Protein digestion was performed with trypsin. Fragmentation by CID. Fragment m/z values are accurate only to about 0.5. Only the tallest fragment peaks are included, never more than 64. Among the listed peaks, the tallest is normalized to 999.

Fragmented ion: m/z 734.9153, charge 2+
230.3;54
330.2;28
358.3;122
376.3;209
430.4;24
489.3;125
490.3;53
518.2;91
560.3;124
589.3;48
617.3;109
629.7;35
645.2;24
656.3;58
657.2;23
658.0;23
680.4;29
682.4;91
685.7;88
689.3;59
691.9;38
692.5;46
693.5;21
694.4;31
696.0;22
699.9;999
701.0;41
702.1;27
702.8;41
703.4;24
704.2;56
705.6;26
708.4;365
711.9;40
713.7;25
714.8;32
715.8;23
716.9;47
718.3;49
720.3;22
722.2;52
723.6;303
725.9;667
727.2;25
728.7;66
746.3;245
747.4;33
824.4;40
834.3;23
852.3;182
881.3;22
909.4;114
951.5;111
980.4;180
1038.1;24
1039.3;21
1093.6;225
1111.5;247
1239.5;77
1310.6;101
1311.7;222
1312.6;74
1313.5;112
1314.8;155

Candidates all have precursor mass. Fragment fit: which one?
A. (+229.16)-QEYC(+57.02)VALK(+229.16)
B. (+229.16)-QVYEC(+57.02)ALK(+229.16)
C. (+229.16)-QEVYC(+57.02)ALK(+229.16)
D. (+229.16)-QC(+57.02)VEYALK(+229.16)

Candidate D, (+229.16)-QC(+57.02)VEYALK(+229.16). Count of matched b and y ions: 9 for A, 9 for B, 9 for C and 14 for D.

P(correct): 0.99
Assignments: 376.3 -> y1; 489.3 -> y2; 560.3 -> y3; 723.6 -> y4; 852.3 -> y5; 951.5 -> y6; 1111.5 -> y7; 518.2 -> b2; 617.3 -> b3; 746.3 -> b4; 909.4 -> b5; 980.4 -> b6; 330.2 -> a1; 589.3 -> a3; 358.3 -> b1 or y1-H2O; 1093.6 -> b7 or y7-H2O; 725.9 -> parent-H2O^2+; 747.4 -> b4 13C